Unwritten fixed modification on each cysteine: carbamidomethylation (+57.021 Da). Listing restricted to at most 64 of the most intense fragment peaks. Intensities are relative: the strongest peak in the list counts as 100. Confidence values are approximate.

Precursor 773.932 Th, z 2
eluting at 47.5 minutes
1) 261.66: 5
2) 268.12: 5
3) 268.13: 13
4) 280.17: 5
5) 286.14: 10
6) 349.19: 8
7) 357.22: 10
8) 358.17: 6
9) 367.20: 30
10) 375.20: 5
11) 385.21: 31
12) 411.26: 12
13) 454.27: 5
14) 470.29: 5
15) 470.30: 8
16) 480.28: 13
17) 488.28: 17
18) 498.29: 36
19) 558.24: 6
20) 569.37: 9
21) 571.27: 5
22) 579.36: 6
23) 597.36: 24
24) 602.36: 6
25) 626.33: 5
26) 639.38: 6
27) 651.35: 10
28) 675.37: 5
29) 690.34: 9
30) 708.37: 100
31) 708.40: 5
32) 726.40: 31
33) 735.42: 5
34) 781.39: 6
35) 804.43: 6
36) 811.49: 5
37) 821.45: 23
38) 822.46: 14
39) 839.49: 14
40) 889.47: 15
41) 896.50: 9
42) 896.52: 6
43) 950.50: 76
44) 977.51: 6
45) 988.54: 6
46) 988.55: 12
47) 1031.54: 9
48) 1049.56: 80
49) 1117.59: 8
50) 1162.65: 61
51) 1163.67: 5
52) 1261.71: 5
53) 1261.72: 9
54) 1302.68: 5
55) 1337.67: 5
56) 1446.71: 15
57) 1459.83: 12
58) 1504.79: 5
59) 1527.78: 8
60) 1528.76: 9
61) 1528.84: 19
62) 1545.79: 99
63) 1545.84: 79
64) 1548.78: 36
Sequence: SPTVLVELGYINNK (confidence 99%)
Mods: none
Taxon: Chryseobacterium nematophagum
Observed mass: 1545.849 Da
Fragment assignments:
- 708.37: y6
- 1049.56: y9
- 950.50: y8
- 1162.65: y10
- 498.29: b5
- 385.21: b4
- 726.40: b7
- 367.20: b4-H2O
- 597.36: b6
- 821.45: y7
- 488.28: y4
- 839.49: b8
- 480.28: b5-H2O
- 268.13: b3-H2O
- 411.26: internal-PTVL
- 1459.83: y13
- 286.14: b3
- 651.35: y5
- 357.22: a4
- 896.50: b9
- 569.37: a6
- 1261.72: y11
- 470.30: a5
- 639.38: internal-PTVLVE
- 804.43: y7-NH3
- 358.17: y3-NH3
- 579.36: b6-H2O
- 375.20: y3
- 708.40: b7-H2O
- 811.49: a8

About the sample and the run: The sample was obtained from Chryseobacterium nematophagum. The sample: material: culture supernatant (secreted proteins); time: overnight culture; extract: TCA precipitation. The protease used was trypsin. Recorded on timsTOF HT.